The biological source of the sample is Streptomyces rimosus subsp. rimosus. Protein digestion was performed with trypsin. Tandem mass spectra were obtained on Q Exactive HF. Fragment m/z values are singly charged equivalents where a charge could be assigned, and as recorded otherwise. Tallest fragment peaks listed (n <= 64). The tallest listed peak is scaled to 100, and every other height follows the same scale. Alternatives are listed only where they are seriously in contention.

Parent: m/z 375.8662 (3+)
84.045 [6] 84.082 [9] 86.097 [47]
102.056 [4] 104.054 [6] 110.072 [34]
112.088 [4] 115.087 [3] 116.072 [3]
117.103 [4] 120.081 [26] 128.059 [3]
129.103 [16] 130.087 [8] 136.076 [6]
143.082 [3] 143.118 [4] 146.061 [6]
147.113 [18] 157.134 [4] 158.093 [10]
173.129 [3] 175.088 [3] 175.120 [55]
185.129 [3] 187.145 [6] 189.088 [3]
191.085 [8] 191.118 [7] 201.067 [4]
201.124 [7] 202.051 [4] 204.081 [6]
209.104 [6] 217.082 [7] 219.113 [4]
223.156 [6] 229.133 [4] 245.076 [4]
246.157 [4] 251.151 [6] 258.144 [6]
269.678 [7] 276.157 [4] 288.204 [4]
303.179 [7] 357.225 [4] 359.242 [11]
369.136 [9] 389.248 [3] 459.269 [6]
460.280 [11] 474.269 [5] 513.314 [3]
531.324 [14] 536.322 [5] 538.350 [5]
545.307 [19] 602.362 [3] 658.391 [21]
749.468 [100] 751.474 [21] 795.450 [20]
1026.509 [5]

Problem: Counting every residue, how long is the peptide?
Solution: Peptide length = 10 residues.

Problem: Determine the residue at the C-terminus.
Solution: Residue: arginine (R).

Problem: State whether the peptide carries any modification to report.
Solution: Yes, it bears carbamidomethylation on C2.

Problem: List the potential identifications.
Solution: VC(+57.02)AHLADIAR (almost certain, 99%)

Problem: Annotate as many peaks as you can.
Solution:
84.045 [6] [?] 84.082 [9] [?] 86.097 [47] [immonium L/I]
102.056 [4] [?] 104.054 [6] [?] 110.072 [34] [immonium H]
112.088 [4] [immonium R-17] 115.087 [3] [?] 116.072 [3] [?]
117.103 [4] [?] 120.081 [26] [?] 128.059 [3] [?]
129.103 [16] [?] 130.087 [8] [?] 136.076 [6] [?]
143.082 [3] [?] 143.118 [4] [?] 146.061 [6] [?]
147.113 [18] [?] 157.134 [4] [?] 158.093 [10] [y1-17]
173.129 [3] [?] 175.088 [3] [?] 175.120 [55] [y1]
185.129 [3] [?] 187.145 [6] [?] 189.088 [3] [?]
191.085 [8] [?] 191.118 [7] [?] 201.067 [4] [?]
201.124 [7] [?] 202.051 [4] [?] 204.081 [6] [?]
209.104 [6] [?] 217.082 [7] [?] 219.113 [4] [?]
223.156 [6] [?] 229.133 [4] [y2-17] 245.076 [4] [?]
246.157 [4] [y2] 251.151 [6] [?] 258.144 [6] [?]
269.678 [7] [?] 276.157 [4] [?] 288.204 [4] [?]
303.179 [7] [?] 357.225 [4] [?] 359.242 [11] [y3]
369.136 [9] [C(+57.02)AH internal] 389.248 [3] [?] 459.269 [6] [?]
460.280 [11] [?] 474.269 [5] [y4] 513.314 [3] [?]
531.324 [14] [?] 536.322 [5] [?] 538.350 [5] [?]
545.307 [19] [y5] 602.362 [3] [?] 658.391 [21] [y6]
749.468 [100] [?] 751.474 [21] [?] 795.450 [20] [y7]
1026.509 [5] [?]

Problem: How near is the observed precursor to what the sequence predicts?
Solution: m/z (calc) = 375.8660; error = +0.6 ppm.